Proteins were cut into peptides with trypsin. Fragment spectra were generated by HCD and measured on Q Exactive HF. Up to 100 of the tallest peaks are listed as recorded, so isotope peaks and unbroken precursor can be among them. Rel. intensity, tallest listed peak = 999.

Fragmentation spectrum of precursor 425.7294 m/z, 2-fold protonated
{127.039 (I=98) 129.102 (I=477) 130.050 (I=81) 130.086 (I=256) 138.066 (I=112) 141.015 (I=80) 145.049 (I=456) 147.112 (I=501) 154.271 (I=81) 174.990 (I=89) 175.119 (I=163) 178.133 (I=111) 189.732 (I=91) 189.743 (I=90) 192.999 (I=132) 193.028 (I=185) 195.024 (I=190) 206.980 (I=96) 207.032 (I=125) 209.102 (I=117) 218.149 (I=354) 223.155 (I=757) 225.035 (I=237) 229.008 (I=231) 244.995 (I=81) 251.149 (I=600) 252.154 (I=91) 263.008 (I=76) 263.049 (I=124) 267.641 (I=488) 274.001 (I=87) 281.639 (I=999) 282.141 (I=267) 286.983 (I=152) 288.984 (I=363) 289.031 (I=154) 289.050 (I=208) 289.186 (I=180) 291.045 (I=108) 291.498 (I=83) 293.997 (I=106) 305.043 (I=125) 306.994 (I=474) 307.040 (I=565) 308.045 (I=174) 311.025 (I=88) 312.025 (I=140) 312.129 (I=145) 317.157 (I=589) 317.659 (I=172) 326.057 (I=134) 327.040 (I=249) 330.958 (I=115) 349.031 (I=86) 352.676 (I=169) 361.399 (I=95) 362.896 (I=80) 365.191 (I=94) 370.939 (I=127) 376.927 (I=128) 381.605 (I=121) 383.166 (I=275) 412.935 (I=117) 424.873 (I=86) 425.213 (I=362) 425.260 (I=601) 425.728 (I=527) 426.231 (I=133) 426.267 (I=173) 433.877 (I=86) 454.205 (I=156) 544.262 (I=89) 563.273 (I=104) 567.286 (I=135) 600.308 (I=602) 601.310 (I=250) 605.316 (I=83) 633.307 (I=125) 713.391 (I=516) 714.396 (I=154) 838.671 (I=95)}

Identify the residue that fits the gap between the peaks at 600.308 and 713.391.
Peak-to-peak difference 113.083; matches leucine or isoleucine (L/I), residue mass 113.084.

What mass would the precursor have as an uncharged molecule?
It is 849.444 Da, since (m/z − 1.00728) × 2 gives that value.

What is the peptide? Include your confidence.
HLSSHAAK (0.98)

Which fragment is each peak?
  129.102 y1-H2O
  130.086 y1-NH3
  147.112 y1
  218.149 y2
  223.155 a2
  251.149 b2
  252.154 b2 isotope
  281.639 b5++
  282.141 b5++ isotope
  289.186 y3
  312.129 int(SSH)
  317.157 b6++
  317.659 b6++ isotope
  352.676 b7++
  383.166 int(SSHA)
  425.213 int(LSSH)
  425.728 prec++
  426.231 prec++ isotope
  544.262 b5-H2O
  600.308 y6
  601.310 y6 isotope
  605.316 a6
  633.307 b6
  713.391 y7
  714.396 y7 isotope

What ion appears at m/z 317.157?
m/z 317.157 is b6++: the first 6 residues (HLSSHA), charge 2+.

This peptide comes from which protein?
Ketosamine-3-kinase (FN3KRP, Q9HA64), residues 95 to 102.

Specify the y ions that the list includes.
y1, y2, y3, y6 and y7.

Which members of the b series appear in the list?
b2, b5, b6 and b7.